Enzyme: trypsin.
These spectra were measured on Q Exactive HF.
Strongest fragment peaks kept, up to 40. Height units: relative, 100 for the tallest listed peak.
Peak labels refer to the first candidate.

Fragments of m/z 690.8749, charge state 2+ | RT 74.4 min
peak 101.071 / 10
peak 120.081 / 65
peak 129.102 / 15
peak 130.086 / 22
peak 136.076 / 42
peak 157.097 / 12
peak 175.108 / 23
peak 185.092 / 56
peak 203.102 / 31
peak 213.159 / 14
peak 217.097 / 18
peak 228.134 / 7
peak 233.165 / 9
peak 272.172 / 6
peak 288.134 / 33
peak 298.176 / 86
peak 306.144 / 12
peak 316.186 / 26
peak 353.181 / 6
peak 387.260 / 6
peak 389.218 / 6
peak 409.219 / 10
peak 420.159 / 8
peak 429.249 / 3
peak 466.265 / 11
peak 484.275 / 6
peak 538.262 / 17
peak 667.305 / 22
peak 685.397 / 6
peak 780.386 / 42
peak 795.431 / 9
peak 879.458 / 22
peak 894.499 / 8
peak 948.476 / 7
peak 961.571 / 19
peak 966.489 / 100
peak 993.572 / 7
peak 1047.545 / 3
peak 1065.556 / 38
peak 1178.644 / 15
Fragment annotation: imm(F) at 120.081; a2 at 175.108; b2-H2O at 185.092; b2 at 203.102; internal LV at 213.159; b3-H2O at 298.176; b3 at 316.186; y3 at 409.219; b5-H2O at 484.275; y4 at 538.262; y5 at 667.305; y6 at 780.386; y7 at 879.458; y8-H2O at 948.476; y8 at 966.489; y9-H2O at 1047.545; y9 at 1065.556; y10 at 1178.644
Interpretation: TTLVSVLEESFR
Reliability: 0.99
Mods: none
Elemental formula: C61H101N15O21
Intensity explained: 68%
Observed mass: 1379.735 Da
Order not fixed by the main ion series: S10-R12